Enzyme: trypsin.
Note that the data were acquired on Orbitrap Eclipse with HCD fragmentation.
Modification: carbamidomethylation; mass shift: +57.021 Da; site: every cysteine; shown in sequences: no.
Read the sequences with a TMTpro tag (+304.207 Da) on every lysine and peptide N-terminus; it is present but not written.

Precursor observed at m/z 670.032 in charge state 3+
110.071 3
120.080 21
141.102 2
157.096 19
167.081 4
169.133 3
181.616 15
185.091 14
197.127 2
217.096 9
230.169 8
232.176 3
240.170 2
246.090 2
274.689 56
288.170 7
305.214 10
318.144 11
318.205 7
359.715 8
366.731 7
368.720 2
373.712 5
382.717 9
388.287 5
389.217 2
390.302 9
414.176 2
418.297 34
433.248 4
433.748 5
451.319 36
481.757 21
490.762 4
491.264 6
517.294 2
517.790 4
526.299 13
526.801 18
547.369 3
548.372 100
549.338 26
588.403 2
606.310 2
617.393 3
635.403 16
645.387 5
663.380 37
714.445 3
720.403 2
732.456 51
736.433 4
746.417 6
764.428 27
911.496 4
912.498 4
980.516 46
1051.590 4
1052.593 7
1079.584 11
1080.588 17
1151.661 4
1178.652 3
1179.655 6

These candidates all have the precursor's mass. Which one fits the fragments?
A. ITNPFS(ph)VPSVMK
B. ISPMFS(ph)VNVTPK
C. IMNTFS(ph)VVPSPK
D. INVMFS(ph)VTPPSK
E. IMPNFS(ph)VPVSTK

IMNTFS(ph)VVPSPK (C).

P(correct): 99%
Peak annotations:
- y1, 451.319
- y2, 548.372
- y2++, 274.689
- y3, 635.403
- y3++, 318.205
- y4, 732.456
- y4++, 366.731
- b1, 418.297
- b2, 549.338
- b3, 663.380
- b4, 764.428
- b5, 911.496
- y3-H2O, 617.393
- y4-H2O, 714.445
- b4-H2O, 746.417
- b6-H3PO4, 980.516
- b7-H3PO4, 1079.584
- b8-H3PO4, 1178.652
- a1, 390.302
- a4, 736.433
- internal PS-CO, 157.096
- internal PS-H2O, 167.081
- internal VP-CO, 169.133
- internal PS, 185.091
- internal VP, 197.127
- internal MN, 246.090
- imm. F, 120.080
- tag ion, 305.214
- b5 M+1, 912.498